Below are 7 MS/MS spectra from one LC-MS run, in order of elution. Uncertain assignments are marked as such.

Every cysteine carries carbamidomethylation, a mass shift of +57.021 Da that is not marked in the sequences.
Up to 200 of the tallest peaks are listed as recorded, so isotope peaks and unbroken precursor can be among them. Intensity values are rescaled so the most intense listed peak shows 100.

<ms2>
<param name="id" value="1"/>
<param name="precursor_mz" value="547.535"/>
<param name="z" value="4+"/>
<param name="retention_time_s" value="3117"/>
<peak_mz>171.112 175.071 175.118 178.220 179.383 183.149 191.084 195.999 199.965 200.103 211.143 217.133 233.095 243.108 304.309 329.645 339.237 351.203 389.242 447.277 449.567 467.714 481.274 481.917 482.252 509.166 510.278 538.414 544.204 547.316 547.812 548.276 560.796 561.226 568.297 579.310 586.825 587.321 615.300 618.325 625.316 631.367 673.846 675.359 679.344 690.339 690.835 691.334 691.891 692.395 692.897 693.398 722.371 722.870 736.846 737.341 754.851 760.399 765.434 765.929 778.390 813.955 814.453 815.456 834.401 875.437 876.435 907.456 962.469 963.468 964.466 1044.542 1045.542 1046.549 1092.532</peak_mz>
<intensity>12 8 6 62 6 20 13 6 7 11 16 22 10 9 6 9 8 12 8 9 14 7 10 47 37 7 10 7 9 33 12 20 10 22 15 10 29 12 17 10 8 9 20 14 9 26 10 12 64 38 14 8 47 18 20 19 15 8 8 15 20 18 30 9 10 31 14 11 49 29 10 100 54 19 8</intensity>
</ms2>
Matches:
1. SSGSNQPFPIKPLSESK[GG]NR (0.99)
Elemental formula: C93H151N29O32
Explained peaks: b(2) (175.07) | y(1) (175.12) | int(PIK) (339.24) | b(6)-NH3 (544.20) | b(6) (561.23) | y(9)²⁺ (586.83) | y(9)²⁺ 13C (587.32) | y(4) (618.33) | y(11)²⁺ (691.89) | y(11)²⁺ 13C (692.40) | y(11)²⁺ 13C2 (692.90) | y(11)²⁺ 13C3 (693.40) | y(12)²⁺ (765.43) | y(12)²⁺ 13C (765.93) | y(13)²⁺ (813.96) | y(13)²⁺ 13C (814.45) | y(6) (834.40) | y(8) (1044.54) | y(8) 13C (1045.54) | y(8) 13C2 (1046.55)

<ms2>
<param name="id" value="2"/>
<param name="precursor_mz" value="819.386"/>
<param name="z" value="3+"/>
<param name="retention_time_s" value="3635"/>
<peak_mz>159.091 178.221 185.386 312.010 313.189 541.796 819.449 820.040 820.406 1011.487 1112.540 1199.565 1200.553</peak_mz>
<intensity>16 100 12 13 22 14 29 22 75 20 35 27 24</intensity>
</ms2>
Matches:
1. QALLGDSGSQNWSTGTTDK[GG]YGR (0.60)
2. other (0.40)
Explained peaks: Imm-W (159.09) | b(3) (313.19) | y(8) (1011.49) | y(9) (1112.54) | y(10) (1199.57)

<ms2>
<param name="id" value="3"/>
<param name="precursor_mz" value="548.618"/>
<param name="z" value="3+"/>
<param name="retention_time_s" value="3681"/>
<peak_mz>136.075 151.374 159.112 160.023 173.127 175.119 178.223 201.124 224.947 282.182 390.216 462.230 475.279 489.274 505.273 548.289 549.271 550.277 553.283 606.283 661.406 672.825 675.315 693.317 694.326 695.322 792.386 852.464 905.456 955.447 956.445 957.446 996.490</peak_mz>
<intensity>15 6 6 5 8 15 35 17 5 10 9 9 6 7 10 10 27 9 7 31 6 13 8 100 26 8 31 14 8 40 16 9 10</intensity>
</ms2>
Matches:
1. ISVFK[GG]YVSGSSAER (0.99)
Elemental formula: C72H114N20O24
Explained peaks: Imm-Y (136.08) | a(2) (173.13) | y(1) (175.12) | b(2) (201.12) | b(3)-H2O (282.18) | int(FK[GG]) (390.22) | y(4) (462.23) | int(K[GG]YV) (505.27) | y(6) (606.28) | y(11)²⁺ (672.83) | y(7) (693.32) | y(7) 13C (694.33) | y(8) (792.39) | b(6) (852.46) | y(9) (955.45) | y(9) 13C (956.45) | y(9) 13C2 (957.45)

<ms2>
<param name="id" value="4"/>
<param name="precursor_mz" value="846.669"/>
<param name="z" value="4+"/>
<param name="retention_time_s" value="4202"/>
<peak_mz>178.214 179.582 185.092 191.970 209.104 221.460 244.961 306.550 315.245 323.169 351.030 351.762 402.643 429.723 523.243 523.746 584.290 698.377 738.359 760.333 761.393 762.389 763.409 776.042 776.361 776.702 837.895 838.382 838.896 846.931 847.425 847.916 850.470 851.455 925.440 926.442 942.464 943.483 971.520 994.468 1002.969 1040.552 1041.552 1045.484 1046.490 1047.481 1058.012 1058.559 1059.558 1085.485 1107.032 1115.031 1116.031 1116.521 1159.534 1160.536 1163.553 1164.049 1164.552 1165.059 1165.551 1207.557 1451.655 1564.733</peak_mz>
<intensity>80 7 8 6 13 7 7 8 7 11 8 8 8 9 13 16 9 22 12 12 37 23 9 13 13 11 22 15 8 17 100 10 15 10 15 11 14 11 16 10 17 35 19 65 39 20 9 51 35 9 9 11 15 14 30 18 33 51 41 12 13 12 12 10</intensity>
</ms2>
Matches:
1. AHPPVTSAPLSPPQPNDLYK[GG]NPTSSSEFYK (0.90)
Elemental formula: C152H227N39O49
Explained peaks: int(SP) (185.09) | b(2) (209.10) | int(PPQ) (323.17) | b(9)²⁺ (429.72) | y(9)²⁺ (523.24) | y(9)²⁺ 13C (523.75) | b(8) (761.39) | b(8) 13C (762.39) | y(19)³⁺ (776.04) | b(10) (971.52) | b(11)-H2O (1040.55) | b(11)-H2O 13C (1041.55) | y(9) (1045.48) | y(9) 13C (1046.49) | b(11) (1058.56) | b(11) 13C (1059.56) | y(18)²⁺ (1115.03) | y(10) (1159.53) | y(10) 13C (1160.54) | y(19)²⁺ (1163.55) | y(19)²⁺ 13C (1164.05) | y(19)²⁺ 13C2 (1164.55) | y(19)²⁺ 13C3 (1165.06) | y(12) (1564.73)

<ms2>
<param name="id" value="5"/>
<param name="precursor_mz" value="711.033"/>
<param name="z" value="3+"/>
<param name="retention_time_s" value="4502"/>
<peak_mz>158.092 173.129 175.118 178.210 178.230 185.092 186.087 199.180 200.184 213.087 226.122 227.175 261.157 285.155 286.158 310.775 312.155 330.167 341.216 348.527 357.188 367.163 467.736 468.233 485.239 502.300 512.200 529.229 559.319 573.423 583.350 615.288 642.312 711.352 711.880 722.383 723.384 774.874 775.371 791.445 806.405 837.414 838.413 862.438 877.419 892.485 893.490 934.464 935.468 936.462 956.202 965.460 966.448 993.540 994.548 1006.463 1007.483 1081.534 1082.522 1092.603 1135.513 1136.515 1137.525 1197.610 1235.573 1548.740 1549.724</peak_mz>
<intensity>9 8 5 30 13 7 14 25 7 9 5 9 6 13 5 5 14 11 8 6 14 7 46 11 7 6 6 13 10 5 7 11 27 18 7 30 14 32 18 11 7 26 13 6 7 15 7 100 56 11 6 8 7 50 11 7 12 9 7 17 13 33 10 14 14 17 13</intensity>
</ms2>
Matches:
1. LINK[GG]PGPDTFPDYGDVLR (0.99)
Elemental formula: C96H147N25O30
Explained peaks: y(1)-NH3 (158.09) | y(1) (175.12) | int(PD-CO) (185.09) | a(2) (199.18) | a(2) 13C (200.18) | int(PD) (213.09) | b(2) (227.18) | b(3) (341.22) | int(NK[GG]) (357.19) | int(PGPD) (367.16) | y(8)²⁺ (467.74) | y(4) (502.30) | y(5) (559.32) | b(4) (583.35) | y(6) (722.38) | y(6) 13C (723.38) | y(14)²⁺ (774.87) | y(14)²⁺ 13C (775.37) | b(14)-H2O²⁺ (806.41) | y(7) (837.41) | y(7) 13C (838.41) | y(8) (934.46) | y(8) 13C (935.47) | y(9) (1081.53) | b(10) (1197.61) | y(14) (1548.74)

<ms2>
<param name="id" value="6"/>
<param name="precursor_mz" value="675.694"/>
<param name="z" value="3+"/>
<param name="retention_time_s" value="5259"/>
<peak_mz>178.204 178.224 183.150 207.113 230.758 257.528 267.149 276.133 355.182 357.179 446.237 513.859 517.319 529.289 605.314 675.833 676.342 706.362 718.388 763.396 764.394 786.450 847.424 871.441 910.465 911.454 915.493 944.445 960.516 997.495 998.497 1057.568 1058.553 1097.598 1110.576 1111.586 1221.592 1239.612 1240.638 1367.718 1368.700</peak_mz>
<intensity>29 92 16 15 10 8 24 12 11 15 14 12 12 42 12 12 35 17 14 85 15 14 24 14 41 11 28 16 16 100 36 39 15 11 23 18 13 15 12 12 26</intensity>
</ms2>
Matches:
1. LGFAGLVQEISFGTTK[GG]DK (0.85)
2. other (0.15)
Elemental formula: C91H145N23O29
Explained peaks: int(GFA) (276.13) | b(5) (446.24) | y(4) (605.31) | y(5) (706.36) | y(6) (763.40) | y(6) 13C (764.39) | b(8) (786.45) | y(7) (910.47) | b(9) (915.49) | y(8) (997.50) | y(8) 13C (998.50) | b(11)-H2O (1097.60) | y(9) (1110.58) | y(9) 13C (1111.59) | y(10)-H2O (1221.59) | y(10) (1239.61)
Apparently also in the isolation window: FFPLESWQIGK, charge 2, m/z 676.36; its peaks: y(6) (718.39) | y(7) (847.42) | y(8) (960.52) | y(9) (1057.57)

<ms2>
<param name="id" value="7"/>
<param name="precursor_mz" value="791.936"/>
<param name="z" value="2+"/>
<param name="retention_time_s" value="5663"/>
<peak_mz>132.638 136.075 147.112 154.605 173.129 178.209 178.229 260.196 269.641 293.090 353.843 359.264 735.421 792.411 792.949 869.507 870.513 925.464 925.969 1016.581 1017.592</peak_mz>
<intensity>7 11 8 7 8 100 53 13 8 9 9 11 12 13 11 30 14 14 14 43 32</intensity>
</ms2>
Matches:
1. [Gln->pyro-Glu]-QAAAK[GG]FYSFLVLK (0.90)
Elemental formula: C77H115N17O19
Explained peaks: Imm-Y (136.08) | y(1) (147.11) | y(2) (260.20) | y(3) (359.26) | y(7) (869.51) | y(7) 13C (870.51) | y(8) (1016.58) | y(8) 13C (1017.59)

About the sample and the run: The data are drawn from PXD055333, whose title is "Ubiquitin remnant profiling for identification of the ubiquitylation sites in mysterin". Sample species: Homo sapiens. Sample conditions: strain: HEK293T; material: cells; genotype: mysterin RING finger and ATPase mutant (H4014N/K2426A/K2775A) overexpression; extract: K-ε-GG ubiquitin remnant peptide enrichment. Proteins were subjected to digestion with trypsin. Fragmentation was carried out by HCD, with Orbitrap Fusion Lumos as the instrument.